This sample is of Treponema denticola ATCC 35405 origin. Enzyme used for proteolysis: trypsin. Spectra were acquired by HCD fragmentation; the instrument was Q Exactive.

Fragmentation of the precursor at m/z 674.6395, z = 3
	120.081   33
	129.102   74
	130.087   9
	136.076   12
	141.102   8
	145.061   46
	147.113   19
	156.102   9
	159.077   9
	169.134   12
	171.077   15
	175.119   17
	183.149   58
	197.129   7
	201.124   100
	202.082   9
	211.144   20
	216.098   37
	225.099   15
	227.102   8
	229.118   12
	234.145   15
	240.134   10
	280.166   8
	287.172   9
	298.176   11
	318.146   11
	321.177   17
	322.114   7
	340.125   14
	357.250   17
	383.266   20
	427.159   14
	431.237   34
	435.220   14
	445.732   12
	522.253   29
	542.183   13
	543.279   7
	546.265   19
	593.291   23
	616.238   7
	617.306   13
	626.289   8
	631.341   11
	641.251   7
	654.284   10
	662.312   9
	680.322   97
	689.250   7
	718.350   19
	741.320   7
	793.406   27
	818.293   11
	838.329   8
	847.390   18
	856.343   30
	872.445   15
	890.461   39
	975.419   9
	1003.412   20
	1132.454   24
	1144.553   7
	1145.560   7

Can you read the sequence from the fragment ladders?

The precursor, m/z 674.6395 with charge state 3+, has neutral mass 2020.897 Da.

The y ladder begins at 19.018 (water plus a proton) and is read from the C-terminus:
y1 147.113: +128.095 = K
y2 234.145: +87.032 = S
y3 321.177: +87.032 = S
y4 435.220: +114.043 = N
y5 522.253: +87.033 = S
y6 593.291: +71.038 = A
y7 680.322: +87.031 = S
y8 793.406: +113.084 = L/I
y9 890.461: +97.055 = P
From the last y ion to the whole peptide (MH+): 1131.44 = a stretch of undetermined residues

The b series is read from the N-terminus and starts from a proton (1.007):
b2 145.061: +144.054 = a gap that could be G + S
b3 216.098: +71.037 = A
b? 654.284: +438.186 = a stretch of undetermined residues
b? 741.320: +87.036 = S
b? 856.343: +115.023 = D
b? 1003.412: +147.069 = F
b? 1132.454: +129.042 = E

These steps get as far as [144.054]A[438.186]SDFEPLSASNSSK, leaving the gaps open. L = Leu or Ile.

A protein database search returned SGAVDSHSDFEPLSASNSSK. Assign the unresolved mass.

- SG: calculated 144.053, observed 144.054
- VDSH: calculated 438.186, observed 438.186
The peptide's calculated mass is 2020.897 Da.

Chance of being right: 0.99
Assigned peaks:
120.081 → immonium F
129.102 → y1-H2O
130.087 → y1-NH3
145.061 → b2
147.113 → y1
159.077 → int SA
183.149 → int PL-CO
201.124 → int LS
202.082 → int SN
211.144 → int PL
216.098 → b3
225.099 → int SH
227.102 → int EP
234.145 → y2
280.166 → int PLS-H2O
298.176 → int PLS
321.177 → y3
322.114 → int DSH-H2O
340.125 → int DSH
427.159 → int DSHS
435.220 → y4
445.732 → y9²⁺
522.253 → y5
593.291 → y6
626.289 → a7
654.284 → b7
662.312 → y7-H2O
680.322 → y7
741.320 → b8
793.406 → y8
838.329 → b9-H2O
856.343 → b9
872.445 → y9-H2O
890.461 → y9
975.419 → a10
1003.412 → b10
1132.454 → b11